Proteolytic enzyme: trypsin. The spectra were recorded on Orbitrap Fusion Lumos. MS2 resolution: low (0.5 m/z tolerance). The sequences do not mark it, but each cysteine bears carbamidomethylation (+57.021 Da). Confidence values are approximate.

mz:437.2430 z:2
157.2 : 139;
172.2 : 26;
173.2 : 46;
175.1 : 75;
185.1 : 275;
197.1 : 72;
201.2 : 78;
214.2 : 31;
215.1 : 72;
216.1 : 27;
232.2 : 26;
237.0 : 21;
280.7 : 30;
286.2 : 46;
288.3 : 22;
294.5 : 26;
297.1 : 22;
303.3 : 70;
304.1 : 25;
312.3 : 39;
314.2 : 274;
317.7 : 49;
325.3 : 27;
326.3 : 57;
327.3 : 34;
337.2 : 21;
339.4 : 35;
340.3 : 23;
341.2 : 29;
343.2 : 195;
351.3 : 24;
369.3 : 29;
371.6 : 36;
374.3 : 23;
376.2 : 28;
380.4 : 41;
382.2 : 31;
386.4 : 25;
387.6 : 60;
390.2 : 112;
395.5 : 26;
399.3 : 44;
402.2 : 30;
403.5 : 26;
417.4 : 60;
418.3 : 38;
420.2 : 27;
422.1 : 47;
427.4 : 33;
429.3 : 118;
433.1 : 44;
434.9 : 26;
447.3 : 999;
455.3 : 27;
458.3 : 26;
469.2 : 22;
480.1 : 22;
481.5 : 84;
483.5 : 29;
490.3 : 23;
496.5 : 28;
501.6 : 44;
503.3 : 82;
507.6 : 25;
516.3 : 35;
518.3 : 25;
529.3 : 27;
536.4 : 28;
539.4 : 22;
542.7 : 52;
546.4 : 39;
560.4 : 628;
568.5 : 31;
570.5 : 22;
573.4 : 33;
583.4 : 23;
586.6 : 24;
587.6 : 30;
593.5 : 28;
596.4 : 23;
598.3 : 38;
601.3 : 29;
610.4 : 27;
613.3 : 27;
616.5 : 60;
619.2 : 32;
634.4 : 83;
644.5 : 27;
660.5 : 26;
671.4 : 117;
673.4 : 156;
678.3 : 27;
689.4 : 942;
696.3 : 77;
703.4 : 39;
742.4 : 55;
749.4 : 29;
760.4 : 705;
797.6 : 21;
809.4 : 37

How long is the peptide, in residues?
9 amino acid residues.

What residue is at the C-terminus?
Residue: arginine (R).

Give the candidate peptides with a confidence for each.
LAEIGSAGR
Match probability: 99%

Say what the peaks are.
157.2 → a2 or y1-H2O
175.1 → y1
185.1 → b2
232.2 → y2
303.3 → y3
314.2 → b3
390.2 → y4
447.3 → y5
560.4 → y6
671.4 → y7-H2O or a8
689.4 → y7
742.4 → y8-H2O
760.4 → y8

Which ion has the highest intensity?
m/z 447.3 is labelled y5, which refers to the last 5 residues (GSAGR), charge 1+.

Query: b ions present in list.
b2 and b3.

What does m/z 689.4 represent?
You are looking at y7 at m/z 689.4, which corresponds to the last 7 residues (EIGSAGR), charge 1+.